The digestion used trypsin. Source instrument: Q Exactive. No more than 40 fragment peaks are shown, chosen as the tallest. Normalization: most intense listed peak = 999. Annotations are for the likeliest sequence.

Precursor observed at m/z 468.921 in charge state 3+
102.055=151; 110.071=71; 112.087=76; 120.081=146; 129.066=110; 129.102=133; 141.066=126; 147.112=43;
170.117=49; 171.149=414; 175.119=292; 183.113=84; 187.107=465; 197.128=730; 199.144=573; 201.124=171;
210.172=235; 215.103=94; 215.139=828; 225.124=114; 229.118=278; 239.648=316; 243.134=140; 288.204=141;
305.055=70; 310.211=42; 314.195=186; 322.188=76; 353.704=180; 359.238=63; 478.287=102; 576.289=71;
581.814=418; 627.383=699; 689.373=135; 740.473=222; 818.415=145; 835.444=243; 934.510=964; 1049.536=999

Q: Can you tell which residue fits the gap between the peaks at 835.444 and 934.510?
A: Difference 99.066, in line with valine (V) (residue mass 99.068).

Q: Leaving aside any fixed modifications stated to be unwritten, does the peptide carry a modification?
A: No reportable modification.

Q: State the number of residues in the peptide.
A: Its length is 11 residues.

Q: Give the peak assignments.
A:
102.055,a1
112.087,Imm-R-17
120.081,Imm-F
175.119,y1
187.107,DV-28 internal
201.124,LD-28 internal
215.103,DV internal
215.139,a2
225.124,b2-18
229.118,LD internal
239.648,y3(2+)
243.134,b2
322.188,y2
353.704,y5(2+)
478.287,y3
576.289,y4-17
581.814,y9(2+)
689.373,y5-17
818.415,y6-17
835.444,y6
934.510,y7
1049.536,y8

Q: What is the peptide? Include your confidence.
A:
* ELLDVELDRFR | 0.99

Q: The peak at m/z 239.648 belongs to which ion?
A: Assignment for m/z 239.648: y3(2+), i.e. the last 3 residues (RFR), charge 2+.

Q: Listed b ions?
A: b2.